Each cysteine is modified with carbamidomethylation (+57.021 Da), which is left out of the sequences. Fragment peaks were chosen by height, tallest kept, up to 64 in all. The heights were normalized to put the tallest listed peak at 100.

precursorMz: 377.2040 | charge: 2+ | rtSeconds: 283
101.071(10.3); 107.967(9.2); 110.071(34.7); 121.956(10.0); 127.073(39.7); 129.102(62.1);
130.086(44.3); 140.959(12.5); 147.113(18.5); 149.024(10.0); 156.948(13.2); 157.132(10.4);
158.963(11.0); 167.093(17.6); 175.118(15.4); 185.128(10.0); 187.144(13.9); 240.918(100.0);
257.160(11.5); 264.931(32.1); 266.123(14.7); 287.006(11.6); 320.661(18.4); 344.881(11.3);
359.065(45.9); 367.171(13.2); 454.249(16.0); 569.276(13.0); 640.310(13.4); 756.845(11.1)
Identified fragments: 175.118 y1 +R, 454.249 y4 +HAA, 569.276 y5 +D, 640.310 y6 +A, 320.661 y6^2, 185.128 b2 +LA, 157.132 a2, 110.071 immonium H
Top candidate: LADHAAR
Assignment confidence: very high
Modifications: none; Elemental formula: C31H52N12O10; Mass error: +0.7 ppm; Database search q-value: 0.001; Species: Mus musculus; Observed mass: 752.393 Da; Order not fixed by the main ion series: H4-A6

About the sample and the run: The sample comes from Mus musculus. The proteins were cleaved with trypsin. Acquisition details: instrument Q Exactive HF, fragmentation HCD.